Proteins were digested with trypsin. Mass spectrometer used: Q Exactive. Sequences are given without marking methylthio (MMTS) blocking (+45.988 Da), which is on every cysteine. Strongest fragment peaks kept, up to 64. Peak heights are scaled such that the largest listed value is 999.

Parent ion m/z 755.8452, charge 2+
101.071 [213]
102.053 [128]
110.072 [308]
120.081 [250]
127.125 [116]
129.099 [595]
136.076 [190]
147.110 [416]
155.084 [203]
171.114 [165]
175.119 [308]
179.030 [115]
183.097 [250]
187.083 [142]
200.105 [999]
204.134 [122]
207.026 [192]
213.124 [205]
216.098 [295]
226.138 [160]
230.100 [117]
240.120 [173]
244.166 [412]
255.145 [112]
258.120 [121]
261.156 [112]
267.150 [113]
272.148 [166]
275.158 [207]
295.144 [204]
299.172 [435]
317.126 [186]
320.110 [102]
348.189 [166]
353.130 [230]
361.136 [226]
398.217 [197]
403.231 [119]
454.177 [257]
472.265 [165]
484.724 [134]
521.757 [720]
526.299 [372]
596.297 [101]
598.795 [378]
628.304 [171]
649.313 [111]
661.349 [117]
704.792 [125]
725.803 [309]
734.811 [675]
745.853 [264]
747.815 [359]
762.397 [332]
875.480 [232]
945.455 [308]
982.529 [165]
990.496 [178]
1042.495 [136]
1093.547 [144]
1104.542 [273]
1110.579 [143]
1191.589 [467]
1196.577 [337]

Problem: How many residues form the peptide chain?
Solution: Number of residues: 13.

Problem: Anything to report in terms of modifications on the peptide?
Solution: No modifications to list.

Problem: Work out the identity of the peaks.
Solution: 147.11 -> y1 +K; 661.35 -> y5; 762.40 -> y6 +T; 875.48 -> y7 +L; 990.50 -> y8 +D; 1104.54 -> y9 +N; 1191.59 -> y10 +S; 596.30 -> y10²⁺; 207.03 -> b2 +GC; 320.11 -> b3 +L; 179.03 -> a2; 101.07 -> Q immonium; 102.05 -> E immonium

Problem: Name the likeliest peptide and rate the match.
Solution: GCLSNDLTEEQKK 99%

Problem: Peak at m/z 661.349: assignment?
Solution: Peak m/z 661.349 -> y5: the last 5 residues (EEQKK), charge 1+.

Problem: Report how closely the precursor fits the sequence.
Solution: The m/z should be 755.8474 in theory, so the error is -3.0 ppm.